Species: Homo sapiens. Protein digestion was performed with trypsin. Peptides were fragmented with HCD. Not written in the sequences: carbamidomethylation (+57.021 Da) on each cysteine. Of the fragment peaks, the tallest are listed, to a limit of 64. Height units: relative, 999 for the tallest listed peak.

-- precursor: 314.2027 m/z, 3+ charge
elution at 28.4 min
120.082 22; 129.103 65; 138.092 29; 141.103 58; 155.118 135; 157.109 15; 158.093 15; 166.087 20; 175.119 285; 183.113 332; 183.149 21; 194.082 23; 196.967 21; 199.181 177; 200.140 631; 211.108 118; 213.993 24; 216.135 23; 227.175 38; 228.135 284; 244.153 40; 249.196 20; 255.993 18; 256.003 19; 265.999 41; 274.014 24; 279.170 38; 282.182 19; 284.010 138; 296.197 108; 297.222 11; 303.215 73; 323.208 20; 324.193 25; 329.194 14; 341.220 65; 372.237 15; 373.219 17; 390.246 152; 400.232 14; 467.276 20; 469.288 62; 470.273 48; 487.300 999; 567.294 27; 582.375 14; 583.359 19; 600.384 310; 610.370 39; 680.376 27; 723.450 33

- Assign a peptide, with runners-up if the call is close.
  #1 LNILPSKR (prob. 99%)

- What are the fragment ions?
  157.109 (y1-H2O+), 158.093 (y1-NH3+), 175.119 (y1+), 199.181 (int. IL-CO), 200.140 (a2+), 211.108 (b2-NH3+), 216.135 (int. SK), 227.175 (int. IL), 228.135 (b2+), 244.153 (y4++), 303.215 (y2+), 323.208 (b3-H2O+), 324.193 (b3-NH3+), 341.220 (b3+), 372.237 (y3-H2O+), 373.219 (y3-NH3+), 390.246 (y3+), 469.288 (y4-H2O+), 470.273 (y4-NH3+), 487.300 (y4+), 582.375 (y5-H2O+), 583.359 (y5-NH3+), 600.384 (y5+)

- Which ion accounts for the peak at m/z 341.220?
  The ion observed at m/z 341.220 is b3+. It represents the first 3 residues (LNI), charge 1+.

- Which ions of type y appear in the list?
  y1, y2, y3, y4 and y5.